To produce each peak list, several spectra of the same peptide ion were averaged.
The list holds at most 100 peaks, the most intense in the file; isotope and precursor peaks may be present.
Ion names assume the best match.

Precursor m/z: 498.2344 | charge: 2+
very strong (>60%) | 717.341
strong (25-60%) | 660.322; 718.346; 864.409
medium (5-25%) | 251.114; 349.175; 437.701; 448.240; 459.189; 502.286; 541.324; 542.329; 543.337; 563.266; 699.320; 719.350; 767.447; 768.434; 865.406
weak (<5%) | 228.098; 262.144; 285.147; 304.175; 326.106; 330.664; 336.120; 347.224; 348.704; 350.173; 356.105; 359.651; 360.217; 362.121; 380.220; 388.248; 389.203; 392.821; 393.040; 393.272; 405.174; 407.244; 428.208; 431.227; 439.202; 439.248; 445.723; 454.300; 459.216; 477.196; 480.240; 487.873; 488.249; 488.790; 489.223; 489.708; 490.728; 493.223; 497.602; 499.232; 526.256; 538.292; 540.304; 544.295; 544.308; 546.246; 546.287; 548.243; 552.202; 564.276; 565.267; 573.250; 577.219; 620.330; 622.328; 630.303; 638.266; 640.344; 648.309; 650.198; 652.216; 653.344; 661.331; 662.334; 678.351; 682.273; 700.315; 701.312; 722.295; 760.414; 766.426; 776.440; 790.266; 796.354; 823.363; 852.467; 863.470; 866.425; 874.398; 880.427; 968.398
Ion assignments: a2+ = 251.11, y2+ = 262.14, y6++ = 330.66, y3+ = 349.18, y7-H2O++ = 350.17, y4-NH3+ = 431.23, y4+ = 448.24, parent-H2O++ = 489.22, parent-NH3++ = 489.71, y5-NH3+ = 546.25, y5+ = 563.27, y5+ M+1 = 564.28, y6+ = 660.32, y6+ M+1 = 661.33, y7-H2O+ = 699.32, y7-H2O+ M+1 = 700.32, y7+ = 717.34, y7+ M+1 = 718.35, y7+ M+2 = 719.35, y8+ = 864.41, y8+ M+1 = 865.41
Best hit: MFGPDVSSR (0.99)
Modifications: none | Share of listed intensity explained: 53% | Bonds covered: 7 of 8

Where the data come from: Sample: Zea mays. These are CID spectra.